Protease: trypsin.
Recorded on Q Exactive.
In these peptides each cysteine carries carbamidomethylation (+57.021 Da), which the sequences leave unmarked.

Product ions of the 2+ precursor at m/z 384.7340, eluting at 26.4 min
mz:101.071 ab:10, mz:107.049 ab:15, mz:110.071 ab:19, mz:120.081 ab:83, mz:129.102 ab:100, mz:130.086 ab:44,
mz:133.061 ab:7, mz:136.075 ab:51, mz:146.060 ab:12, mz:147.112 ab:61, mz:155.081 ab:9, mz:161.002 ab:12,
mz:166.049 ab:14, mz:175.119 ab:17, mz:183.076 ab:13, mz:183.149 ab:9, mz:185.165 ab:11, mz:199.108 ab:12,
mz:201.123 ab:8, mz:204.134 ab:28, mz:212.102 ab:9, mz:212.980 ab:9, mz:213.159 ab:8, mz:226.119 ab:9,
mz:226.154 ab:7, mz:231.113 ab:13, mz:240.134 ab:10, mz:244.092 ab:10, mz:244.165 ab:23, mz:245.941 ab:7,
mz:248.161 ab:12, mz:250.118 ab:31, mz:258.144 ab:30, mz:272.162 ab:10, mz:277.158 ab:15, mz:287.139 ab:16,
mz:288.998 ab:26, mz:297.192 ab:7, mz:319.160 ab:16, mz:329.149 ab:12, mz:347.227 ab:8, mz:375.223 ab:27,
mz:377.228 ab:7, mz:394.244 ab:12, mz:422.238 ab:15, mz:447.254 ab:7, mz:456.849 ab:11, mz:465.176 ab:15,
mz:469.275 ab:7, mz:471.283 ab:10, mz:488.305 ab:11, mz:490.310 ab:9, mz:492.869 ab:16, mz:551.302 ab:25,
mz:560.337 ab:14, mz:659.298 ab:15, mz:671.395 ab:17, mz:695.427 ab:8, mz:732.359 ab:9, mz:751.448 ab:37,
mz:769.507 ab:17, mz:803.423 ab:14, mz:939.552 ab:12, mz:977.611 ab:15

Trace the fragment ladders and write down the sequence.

Neutral mass 767.453 Da (precursor m/z 384.7340, 2+).

Reading from the C-terminal end, the y series starts at water plus a proton (19.018):
y1 147.112: +128.094 = K
y2 248.161: +101.049 = T
y3 347.227: +99.066 = V
y(n) 671.395: +324.168 = a gap, left open
Difference between MH+ and the last y ion: 97.07 = P

The b ions, taken from the N-terminus, build up from a proton (1.007):
b2 155.081: +154.074 = a gap that could be G + P
b3 212.102: +57.021 = G
b5 422.238: +210.136 = a gap that could be L/I + P
From the final b ion to the whole peptide (MH+ minus water): 328.21 = a gap, left open

Between the cleavages of b 155.081 and y 671.395, by the precursor mass: 57.01 = G

Putting the steps together: PGG{210.136}VTK. This is not a full sequence.

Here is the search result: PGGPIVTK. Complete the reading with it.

210.136: PI, 210.137 by calculation
The whole peptide comes to 767.454 Da, against 767.453 measured.

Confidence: very high
Matched peaks:
y1-18 129.10
y1-17 130.09
y1 147.11
b2 155.08
b3 212.10
y2 248.16
y3 347.23
a5 394.24
b5 422.24
y7 671.40